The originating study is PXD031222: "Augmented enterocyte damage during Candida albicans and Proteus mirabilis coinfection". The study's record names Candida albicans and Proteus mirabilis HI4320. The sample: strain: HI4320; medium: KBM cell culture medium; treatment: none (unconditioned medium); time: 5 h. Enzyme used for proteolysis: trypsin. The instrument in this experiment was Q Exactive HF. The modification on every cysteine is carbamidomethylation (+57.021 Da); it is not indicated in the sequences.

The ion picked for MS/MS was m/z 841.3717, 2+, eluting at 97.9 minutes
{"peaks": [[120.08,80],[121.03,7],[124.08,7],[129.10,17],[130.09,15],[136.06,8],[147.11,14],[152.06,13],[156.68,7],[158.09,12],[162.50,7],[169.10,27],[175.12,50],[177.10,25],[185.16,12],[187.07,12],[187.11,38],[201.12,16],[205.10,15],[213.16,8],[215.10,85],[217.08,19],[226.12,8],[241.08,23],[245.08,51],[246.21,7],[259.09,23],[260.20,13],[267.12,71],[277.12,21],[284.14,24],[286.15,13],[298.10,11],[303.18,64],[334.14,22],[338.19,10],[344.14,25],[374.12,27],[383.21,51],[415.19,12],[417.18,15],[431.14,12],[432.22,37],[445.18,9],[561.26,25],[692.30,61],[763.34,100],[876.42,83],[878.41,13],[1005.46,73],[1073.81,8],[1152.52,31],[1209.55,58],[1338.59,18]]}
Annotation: 763.34: y6 | 215.10: b2 | 876.42: y7 | 120.08: imm(F) | 1005.46: y8 | 303.18: y2 | 692.30: y5 | 1209.55: y10 | 245.08: internal DE | 175.12: y1 | 187.11: a2 | 432.22: y3 | 1152.52: y9 | 374.12: internal DEE | 177.10: internal GF-CO | 344.14: b3 | 561.26: y4 | 241.08: internal EE-H2O | 259.09: internal EE | 334.14: internal EGF | 277.12: internal FE | 217.08: internal DE-CO | 1338.59: y11 | 205.10: internal GF | 286.15: y2-NH3 | 187.07: internal EG | 158.09: y1-NH3 | 431.14: internal DEEG | 415.19: y3-NH3
Call: VDEEGFELAMEEQR
Chance of being right: 99%
Mods: none
Elemental formula: C70H108N18O28S
Calculated mass: 1680.7301 Da
Error: -0.8 ppm
Matched intensity: 74%
Backbone bonds with an ion: 12 of 13
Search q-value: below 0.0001
Protein: Alanine--tRNA ligase (alaS, B4EUV7)
Location: 420-433
Organism: Proteus mirabilis
Measured neutral mass: 1680.729 Da
Order not shown by the fragments: V1-D2